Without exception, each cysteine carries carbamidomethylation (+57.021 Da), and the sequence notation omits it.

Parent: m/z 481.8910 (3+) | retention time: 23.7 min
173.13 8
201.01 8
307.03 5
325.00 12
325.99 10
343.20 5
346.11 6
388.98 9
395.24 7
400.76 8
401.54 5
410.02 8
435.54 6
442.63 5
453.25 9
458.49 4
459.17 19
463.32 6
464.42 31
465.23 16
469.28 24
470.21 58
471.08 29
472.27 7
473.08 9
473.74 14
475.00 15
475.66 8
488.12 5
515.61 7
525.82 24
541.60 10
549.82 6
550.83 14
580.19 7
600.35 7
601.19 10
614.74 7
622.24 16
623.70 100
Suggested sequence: AEDGAAPSPSSETPK
Estimated confidence: fairly confident
Calculated monoisotopic mass: 1442.6525 Da
Share of listed intensity explained: 7%
Bonds covered: 2 of 14
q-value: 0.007
Neutral mass: 1442.651 Da
Residues the ladder does not order: A1-E2, D3-T13, P14-K15
Ions assigned: 622.24: y13^2 | 601.19: b13^2 | 173.13: a2 or y3^2 | 201.01: b2

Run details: The digestion used trypsin. Fragment ions were generated by CID. The fragment scans are low resolution (about ±0.5 m/z).